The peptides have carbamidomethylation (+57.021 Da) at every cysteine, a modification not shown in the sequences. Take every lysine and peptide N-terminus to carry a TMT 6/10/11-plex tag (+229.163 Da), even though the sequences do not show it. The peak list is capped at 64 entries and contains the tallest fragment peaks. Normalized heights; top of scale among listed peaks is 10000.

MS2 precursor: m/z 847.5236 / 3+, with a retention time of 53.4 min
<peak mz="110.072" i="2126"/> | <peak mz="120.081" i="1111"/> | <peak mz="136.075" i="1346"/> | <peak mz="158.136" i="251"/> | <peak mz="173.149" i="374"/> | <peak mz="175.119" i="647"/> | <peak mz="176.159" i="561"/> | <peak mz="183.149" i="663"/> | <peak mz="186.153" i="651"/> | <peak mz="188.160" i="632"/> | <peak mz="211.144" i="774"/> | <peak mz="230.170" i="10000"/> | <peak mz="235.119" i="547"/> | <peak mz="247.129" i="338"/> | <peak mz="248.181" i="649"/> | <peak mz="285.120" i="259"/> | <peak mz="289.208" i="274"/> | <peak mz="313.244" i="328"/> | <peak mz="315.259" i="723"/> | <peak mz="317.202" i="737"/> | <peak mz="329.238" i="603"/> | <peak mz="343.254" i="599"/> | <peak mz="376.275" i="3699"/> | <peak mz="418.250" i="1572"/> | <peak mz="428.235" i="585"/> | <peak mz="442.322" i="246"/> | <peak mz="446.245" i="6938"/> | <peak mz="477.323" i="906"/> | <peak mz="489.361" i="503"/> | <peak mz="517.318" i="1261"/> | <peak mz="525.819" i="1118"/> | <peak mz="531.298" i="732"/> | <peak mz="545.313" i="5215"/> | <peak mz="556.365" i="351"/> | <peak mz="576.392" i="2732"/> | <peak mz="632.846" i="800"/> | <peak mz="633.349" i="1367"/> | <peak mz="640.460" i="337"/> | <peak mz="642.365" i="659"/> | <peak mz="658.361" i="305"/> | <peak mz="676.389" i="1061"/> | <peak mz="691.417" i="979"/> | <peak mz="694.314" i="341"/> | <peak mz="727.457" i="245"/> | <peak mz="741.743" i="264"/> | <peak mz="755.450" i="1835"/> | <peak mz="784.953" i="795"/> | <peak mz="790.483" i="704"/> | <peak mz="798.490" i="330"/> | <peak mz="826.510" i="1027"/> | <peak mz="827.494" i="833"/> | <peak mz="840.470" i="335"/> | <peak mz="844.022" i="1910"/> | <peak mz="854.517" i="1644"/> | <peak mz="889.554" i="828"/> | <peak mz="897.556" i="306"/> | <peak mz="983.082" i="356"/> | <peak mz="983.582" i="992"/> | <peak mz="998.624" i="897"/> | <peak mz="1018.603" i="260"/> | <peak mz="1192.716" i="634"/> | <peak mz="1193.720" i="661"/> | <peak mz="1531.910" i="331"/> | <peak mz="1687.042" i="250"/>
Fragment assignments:
- y1, 376.275
- y2, 477.323
- y3, 576.392
- y4, 691.417
- y5, 790.483
- y6, 889.554
- y7, 1018.603
- y11, 1687.042
- y11^2+, 844.022
- y14^2+, 998.624
- b1, 317.202
- b2, 446.245
- b3, 545.313
- b4, 642.365
- b5, 755.450
- b6, 854.517
- b11^2+, 826.510
- b14^2+, 983.082
- b2-18, 428.235
- a1, 289.208
- a2, 418.250
- a3, 517.318
- a5, 727.457
- internal PL-28, 183.149
- internal PL, 211.144
- internal PTK, 556.365
- internal PTKLE, 798.490
- internal PTKLEV, 897.556
- tag ion, 230.170
Putative peptide: SEVPLVPTKLEVVDVTK
Confidence: 0.99
Elemental formula: C108[13C]12H205N22[15N]3O33; Calculated monoisotopic mass: 2539.5445 Da; Matched intensity: 67%; From protein: Titin (Ttn, A2ASS6); Location: 31421-31437; Taxon: Mus musculus

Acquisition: The sample comes from Mus musculus. Sample details: strain: C57BL/6 background; material: tibialis anterior muscle; health: mixed: healthy and Duchenne muscular dystrophy models; multiplexed genotypes: wild type, mdx, mdx52 (3 mice each); fraction: IEF fraction 57. Proteins were digested with trypsin. Recorded with HCD fragmentation (instrument: Q Exactive).